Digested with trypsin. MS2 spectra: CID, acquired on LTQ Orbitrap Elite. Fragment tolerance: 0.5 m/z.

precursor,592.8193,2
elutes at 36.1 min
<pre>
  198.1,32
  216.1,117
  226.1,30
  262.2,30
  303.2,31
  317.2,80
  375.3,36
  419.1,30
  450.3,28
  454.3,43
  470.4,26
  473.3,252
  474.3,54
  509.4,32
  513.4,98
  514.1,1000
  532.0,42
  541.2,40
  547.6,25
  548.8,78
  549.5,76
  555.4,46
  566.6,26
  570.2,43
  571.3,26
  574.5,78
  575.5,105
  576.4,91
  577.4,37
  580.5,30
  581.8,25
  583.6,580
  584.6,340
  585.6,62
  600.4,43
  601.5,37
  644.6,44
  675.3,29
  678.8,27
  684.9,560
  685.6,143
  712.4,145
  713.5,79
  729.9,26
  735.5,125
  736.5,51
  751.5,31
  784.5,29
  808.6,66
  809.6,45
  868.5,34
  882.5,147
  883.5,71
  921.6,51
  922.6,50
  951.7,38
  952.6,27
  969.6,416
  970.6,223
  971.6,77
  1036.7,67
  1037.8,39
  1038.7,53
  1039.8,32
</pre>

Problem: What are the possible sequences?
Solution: SKSFFDGVK(ac)K
Match probability: 98%

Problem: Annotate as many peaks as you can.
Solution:
ion	m/z
b2-H2O	198.1
b2	216.1
b3	303.2
y2	317.2
b4	450.3
y4	473.3
y4 iso1	474.3
prec-H2O 2+	583.6
b6	712.4
b6 iso1	713.5
y6	735.5
y6 iso1	736.5
b7-H2O	751.5
b8	868.5
y7	882.5
y7 iso1	883.5
y8	969.6
y8 iso1	970.6
b9	1038.7
b9 iso1	1039.8

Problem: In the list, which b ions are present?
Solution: b2, b3, b4, b6, b8 and b9.

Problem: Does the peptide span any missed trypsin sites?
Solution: After K2; 1 in total.

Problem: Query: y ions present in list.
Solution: y2, y4, y6, y7 and y8.

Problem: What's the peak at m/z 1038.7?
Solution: That's b9 at m/z 1038.7, in other words the first 9 residues (SKSFFDGVK), charge 1+.